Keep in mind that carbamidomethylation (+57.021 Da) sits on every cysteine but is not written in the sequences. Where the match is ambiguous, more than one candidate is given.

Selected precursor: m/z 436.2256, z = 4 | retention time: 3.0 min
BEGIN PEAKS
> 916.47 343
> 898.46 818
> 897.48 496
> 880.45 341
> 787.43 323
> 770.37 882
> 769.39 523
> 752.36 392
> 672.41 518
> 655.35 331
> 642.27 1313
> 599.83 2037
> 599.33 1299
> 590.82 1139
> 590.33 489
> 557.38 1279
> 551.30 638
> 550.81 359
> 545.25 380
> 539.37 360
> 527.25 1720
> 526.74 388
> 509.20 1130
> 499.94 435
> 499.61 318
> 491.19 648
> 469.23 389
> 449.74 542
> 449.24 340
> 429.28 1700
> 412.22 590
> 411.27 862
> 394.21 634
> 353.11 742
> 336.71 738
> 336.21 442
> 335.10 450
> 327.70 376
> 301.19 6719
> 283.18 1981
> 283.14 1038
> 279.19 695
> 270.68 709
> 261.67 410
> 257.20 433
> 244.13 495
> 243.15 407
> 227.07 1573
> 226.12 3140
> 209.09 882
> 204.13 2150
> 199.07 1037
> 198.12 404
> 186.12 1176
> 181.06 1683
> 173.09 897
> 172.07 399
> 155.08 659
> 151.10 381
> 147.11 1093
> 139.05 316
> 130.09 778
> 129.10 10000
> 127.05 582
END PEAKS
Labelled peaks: y1-H2O at 129.10; y1-NH3 at 130.09; y1 at 147.11; y3^2+ at 151.10; y2-H2O at 186.12; y2 at 204.13; b2-H2O at 227.07; y5-NH3^2+ at 270.68; y5^2+ at 279.19; y3-H2O at 283.18; y3 at 301.19; y6^2+ at 336.71; y4-H2O at 411.27; internal PGKE at 412.22; y4 at 429.28; y8-H2O^2+ at 449.74; y14^3+ at 499.94; internal PGKED at 527.25; y10^2+ at 551.30; y5 at 557.38; y11-H2O^2+ at 590.82; y11^2+ at 599.83; internal PGKEDN(deam) at 642.27; y6 at 672.41; y7 at 787.43; y8-H2O at 898.46; y8 at 916.47
Possible sequences:
- EDGNKPGKEDN(deam)KKPGK [almost certain, 99%]
PTMs: deamidation on N11 | Error: +5.2 ppm | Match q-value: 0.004 | Protein: Immunoglobulin G-binding protein A (spa, P38507) | Order not fixed by the main ion series: E1-D2, G3-K5, G7-K8

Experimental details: Sample origin: Homo sapiens. Sample details: strain: HEK293T; material: cells; genotype: control vector; treatment: control (empty vector); extract: anti-Flag immunoprecipitation. Proteins were proteolysed with trypsin. Fragmentation by HCD; spectra measured on Orbitrap Fusion Lumos.